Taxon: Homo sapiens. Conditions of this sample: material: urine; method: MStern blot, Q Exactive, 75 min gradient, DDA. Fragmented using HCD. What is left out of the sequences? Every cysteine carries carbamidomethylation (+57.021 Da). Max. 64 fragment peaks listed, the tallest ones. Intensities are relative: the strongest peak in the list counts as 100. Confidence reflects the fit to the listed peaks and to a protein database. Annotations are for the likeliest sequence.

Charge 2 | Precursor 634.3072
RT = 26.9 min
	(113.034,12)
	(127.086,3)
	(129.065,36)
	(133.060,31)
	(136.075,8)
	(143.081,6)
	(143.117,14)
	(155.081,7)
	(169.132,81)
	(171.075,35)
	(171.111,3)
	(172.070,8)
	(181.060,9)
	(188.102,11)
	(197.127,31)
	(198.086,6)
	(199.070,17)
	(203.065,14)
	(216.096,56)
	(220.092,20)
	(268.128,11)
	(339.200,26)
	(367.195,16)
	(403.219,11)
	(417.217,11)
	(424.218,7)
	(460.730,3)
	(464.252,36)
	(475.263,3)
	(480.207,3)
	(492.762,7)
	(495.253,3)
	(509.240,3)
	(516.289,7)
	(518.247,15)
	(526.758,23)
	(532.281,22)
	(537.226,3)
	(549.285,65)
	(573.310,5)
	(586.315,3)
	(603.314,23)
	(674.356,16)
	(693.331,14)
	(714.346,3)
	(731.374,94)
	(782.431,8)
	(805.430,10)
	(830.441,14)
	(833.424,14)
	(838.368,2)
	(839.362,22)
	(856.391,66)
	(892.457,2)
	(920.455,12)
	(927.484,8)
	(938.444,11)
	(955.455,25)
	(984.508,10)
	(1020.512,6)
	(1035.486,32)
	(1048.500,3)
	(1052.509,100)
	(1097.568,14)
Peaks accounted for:
1052.509,y9
731.374,b6
169.132,int. PV-28
856.391,y7
216.096,b2
1035.486,y9-17
197.127,int. PV
133.060,y1
955.455,y8
526.758,y9^2+
839.362,y7-17
220.092,y2
199.070,b2-17
518.247,y9-17^2+
203.065,y2-17
693.331,y6
188.102,a2
136.075,imm Y
155.081,int. GP
516.289,int. PVYR
198.086,b2-18
573.310,int. PVYRG
127.086,int. GP-28
714.346,b6-17
480.207,y4
537.226,y5
Candidates:
1. TNPVYRGPYSN [99%]
PTMs: none | Formula: C56H82N16O18 | Theoretical neutral mass: 1266.5993 Da | Error: +0.4 ppm | Matched intensity: 58% | Backbone bonds with an ion: 8 of 10 | Source protein: Fibulin-5 (FBLN5, Q9UBX5) | Location: 72-82 | Species: Homo sapiens | Observed mass: 1266.600 Da | Order not shown by the fragments: T1-N2, P8-Y9